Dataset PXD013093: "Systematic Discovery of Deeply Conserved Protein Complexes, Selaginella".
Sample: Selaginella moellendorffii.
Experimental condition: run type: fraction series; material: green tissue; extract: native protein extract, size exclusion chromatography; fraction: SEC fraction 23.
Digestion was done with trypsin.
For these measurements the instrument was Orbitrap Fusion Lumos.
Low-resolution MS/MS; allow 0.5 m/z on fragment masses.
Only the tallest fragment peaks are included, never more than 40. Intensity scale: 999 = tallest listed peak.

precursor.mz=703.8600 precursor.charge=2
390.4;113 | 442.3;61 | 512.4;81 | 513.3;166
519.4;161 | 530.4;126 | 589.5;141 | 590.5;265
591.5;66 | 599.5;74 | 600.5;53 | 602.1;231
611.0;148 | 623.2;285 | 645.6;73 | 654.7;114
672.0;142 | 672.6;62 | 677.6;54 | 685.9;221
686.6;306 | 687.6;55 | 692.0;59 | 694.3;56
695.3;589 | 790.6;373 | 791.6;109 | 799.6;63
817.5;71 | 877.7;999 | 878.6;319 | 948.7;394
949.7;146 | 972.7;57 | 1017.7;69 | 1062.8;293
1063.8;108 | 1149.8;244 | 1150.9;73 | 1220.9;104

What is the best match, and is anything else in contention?
VSASNASSLAETAAK
Reliability: very high, 99%
Could also be: none close

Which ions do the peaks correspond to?
877.7: y9; 695.3: precursor-H2O^2+; 948.7: y10; 790.6: y8; 878.6: y9 iso1; 1062.8: y11; 590.5: y6; 1149.8: y12; 602.1: y13-H2O^2+; 513.3: b6-NH3; 519.4: y5; 611.0: y13^2+; 949.7: y10 iso1; 530.4: b6; 654.7: y14^2+; 390.4: y4; 791.6: y8 iso1; 1063.8: y11 iso1; 1220.9: y13; 512.4: b6-H2O; 599.5: b7-H2O; 1150.9: y12 iso1; 645.6: y14-H2O^2+; 817.5: b9; 1017.7: b11; 591.5: y6 iso1; 799.6: b9-H2O; 442.3: b5-NH3

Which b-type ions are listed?
b6, b9 and b11.

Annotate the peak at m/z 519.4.
Ion y5 is the peak at m/z 519.4: the last 5 residues (ETAAK), charge 1+.

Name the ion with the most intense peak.
m/z 877.7 is identified as y9, representing the last 9 residues (SSLAETAAK), charge 1+.

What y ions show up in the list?
y4, y5, y6, y8, y9, y10, y11, y12, y13 and y14.